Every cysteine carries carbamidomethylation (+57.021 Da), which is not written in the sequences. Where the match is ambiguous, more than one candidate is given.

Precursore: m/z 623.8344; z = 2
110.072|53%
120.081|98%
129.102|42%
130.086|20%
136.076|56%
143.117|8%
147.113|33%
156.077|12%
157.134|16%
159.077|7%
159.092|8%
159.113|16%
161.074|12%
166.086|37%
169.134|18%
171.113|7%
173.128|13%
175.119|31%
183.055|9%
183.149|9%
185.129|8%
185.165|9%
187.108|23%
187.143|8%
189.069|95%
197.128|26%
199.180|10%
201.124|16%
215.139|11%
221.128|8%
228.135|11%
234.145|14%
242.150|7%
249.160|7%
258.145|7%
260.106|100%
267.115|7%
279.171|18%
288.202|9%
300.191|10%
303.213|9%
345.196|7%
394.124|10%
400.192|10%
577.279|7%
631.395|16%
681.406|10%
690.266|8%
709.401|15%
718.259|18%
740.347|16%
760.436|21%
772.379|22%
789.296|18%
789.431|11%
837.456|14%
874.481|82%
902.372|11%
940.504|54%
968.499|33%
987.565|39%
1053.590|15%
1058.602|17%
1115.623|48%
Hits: {"MGALNERPVIF": 0.99}
Modified residues: none
Elemental formula: C56H91N15O15S
Precursor error: +0.2 ppm
Share of listed intensity explained: 56%
Backbone bonds with an ion: 9 of 10
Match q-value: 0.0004
Precursor neutral mass: 1245.654 Da
Peptide ends: one end was not made by the enzyme
Fragment annotation:
| m/z | ion |
|---|---|
| 120.081 | F immonium |
| 157.134 | AL-CO internal |
| 161.074 | a2 |
| 166.086 | y1 |
| 169.134 | PV-CO internal |
| 185.129 | AL internal |
| 189.069 | b2 |
| 197.128 | PV internal |
| 228.135 | LN internal |
| 242.150 | GAL internal |
| 260.106 | b3 |
| 279.171 | y2 |
| 400.192 | NER internal |
| 631.395 | y5 |
| 760.436 | y6 |
| 772.379 | b7 |
| 874.481 | y7 |
| 940.504 | a9 |
| 968.499 | b9 |
| 987.565 | y8 |
| 1058.602 | y9 |
| 1115.623 | y10 |

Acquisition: The study's record names Spodoptera frugiperda and Trichoplusia ni. The sample was digested using trypsin. Multiply charged fragments may be listed at their singly charged m/z, since the data were charge-deconvoluted.